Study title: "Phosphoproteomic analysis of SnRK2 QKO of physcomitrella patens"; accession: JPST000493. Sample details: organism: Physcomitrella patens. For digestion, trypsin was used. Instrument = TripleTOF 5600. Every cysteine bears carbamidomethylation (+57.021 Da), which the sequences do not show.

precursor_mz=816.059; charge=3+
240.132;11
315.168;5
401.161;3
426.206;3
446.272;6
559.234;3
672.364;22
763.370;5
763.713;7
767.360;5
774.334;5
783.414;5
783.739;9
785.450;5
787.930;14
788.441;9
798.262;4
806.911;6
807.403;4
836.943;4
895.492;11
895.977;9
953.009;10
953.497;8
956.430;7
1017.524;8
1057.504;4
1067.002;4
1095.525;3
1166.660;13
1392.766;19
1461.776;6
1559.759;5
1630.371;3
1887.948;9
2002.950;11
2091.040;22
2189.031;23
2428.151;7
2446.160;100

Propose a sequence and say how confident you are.
GTVGEDSQLS(+79.97)PEPQRIPEITGR - 0.99

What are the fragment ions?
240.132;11 b3-H2O+
315.168;5 b4+
401.161;3 unknown
426.206;3 b5-H2O+
446.272;6 y4+
559.234;3 b6+
672.364;22 y6+
763.370;5 y20+++
763.713;7 unknown
767.360;5 unknown
774.334;5 b8+
783.414;5 precursor-H3PO4+++
783.739;9 unknown
785.450;5 y7+
787.930;14 y14-H3PO4++
788.441;9 unknown
798.262;4 unknown
806.911;6 unknown
807.403;4 unknown
836.943;4 unknown
895.492;11 y16-H3PO4++
895.977;9 unknown
953.009;10 y17-H3PO4++
953.497;8 unknown
956.430;7 b10-H3PO4+
1017.524;8 y18-H3PO4++
1057.504;4 b19++
1067.002;4 unknown
1095.525;3 unknown
1166.660;13 y10+
1392.766;19 y12+
1461.776;6 y13-H3PO4+
1559.759;5 y13+
1630.371;3 unknown
1887.948;9 y16+
2002.950;11 y17+
2091.040;22 y19-H3PO4+
2189.031;23 y19+
2428.151;7 unknown
2446.160;100 precursor+